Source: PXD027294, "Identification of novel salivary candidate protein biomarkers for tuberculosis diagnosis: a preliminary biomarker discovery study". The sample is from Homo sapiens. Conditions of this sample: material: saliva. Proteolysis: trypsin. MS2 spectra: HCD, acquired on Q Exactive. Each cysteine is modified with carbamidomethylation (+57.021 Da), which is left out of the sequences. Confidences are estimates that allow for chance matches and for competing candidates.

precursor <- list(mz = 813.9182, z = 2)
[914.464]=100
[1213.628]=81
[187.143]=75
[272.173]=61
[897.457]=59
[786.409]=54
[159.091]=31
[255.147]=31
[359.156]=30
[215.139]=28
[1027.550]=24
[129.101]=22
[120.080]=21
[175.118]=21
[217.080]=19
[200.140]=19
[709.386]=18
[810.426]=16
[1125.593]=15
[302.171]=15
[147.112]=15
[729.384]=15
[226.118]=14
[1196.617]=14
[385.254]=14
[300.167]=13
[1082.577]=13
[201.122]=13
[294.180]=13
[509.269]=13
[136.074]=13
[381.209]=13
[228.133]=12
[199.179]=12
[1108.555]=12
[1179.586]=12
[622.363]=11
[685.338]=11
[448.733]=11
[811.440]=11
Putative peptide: TLSEAGK(carb)STSIQSFK
Confidence: very likely
Mass error: -2.6 ppm | Bond coverage: 12 of 14
Fragment assignments: {"187.143": "a2", "897.457": "y8", "215.139": "b2", "129.101": "y1-H2O", "120.080": "imm. F", "709.386": "y6", "810.426": "y7", "1125.593": "y10", "302.171": "b3", "147.112": "y1", "1196.617": "y11", "300.167": "int. AGK(carb)", "294.180": "y2", "509.269": "y4", "381.209": "y3", "1108.555": "y10-NH3", "1179.586": "y11-NH3", "622.363": "y5"}